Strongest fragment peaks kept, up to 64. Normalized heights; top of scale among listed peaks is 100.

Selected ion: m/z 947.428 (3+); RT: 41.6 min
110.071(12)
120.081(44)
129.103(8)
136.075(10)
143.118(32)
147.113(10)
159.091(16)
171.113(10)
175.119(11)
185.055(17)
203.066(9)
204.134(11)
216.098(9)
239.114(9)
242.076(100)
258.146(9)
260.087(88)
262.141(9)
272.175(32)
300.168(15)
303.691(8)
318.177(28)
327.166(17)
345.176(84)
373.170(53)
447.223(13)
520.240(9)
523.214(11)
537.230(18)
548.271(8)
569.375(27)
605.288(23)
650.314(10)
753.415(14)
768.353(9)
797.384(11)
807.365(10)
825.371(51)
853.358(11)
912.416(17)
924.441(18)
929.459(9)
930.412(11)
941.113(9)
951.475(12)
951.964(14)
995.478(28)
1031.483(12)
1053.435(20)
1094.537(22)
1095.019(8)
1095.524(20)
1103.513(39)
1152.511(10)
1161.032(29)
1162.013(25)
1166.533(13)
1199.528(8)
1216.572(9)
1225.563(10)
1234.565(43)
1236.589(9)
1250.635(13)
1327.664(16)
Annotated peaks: 110.071 immonium H, 120.081 immonium F, 129.103 y1-18, 136.075 immonium Y, 143.118 int(GI-28), 147.113 y1, 171.113 int(GI), 185.055 b2-18, 203.066 b2, 204.134 y2, 242.076 b3-18, 258.146 int(SGI), 260.087 b3, 300.168 y3-18, 318.177 y3, 345.176 a4, 373.170 b4, 447.223 y4, 520.240 b5, 548.271 y5, 605.288 y6, 768.353 y7, 807.365 y8-18, 825.371 y8, 924.441 y9, 951.475 y19^2, 995.478 y10, 1031.483 y20^2, 1094.537 y11, 1103.513 y22^2, 1152.511 y23-17^2, 1161.032 y23^2, 1225.563 y24-18^2, 1234.565 y24^2, 1250.635 y13
Top hit: DSGIFDGSC(cam)GTQLDHGVVAVGYGTENGK [99%]
Molecular formula: C119H182N34O45S; Intensity explained: 69%; Bond coverage: 19 of 27; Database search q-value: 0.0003; Neutral mass: 2839.262 Da; Residues the ladder does not order: D1-S2, G7-S8, G10-H15, G16-V17

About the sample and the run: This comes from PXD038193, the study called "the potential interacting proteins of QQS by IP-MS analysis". The sample was taken from Arabidopsis thaliana. Digestion of the proteins employed trypsin. Which instrument and fragmentation? LTQ and HCD.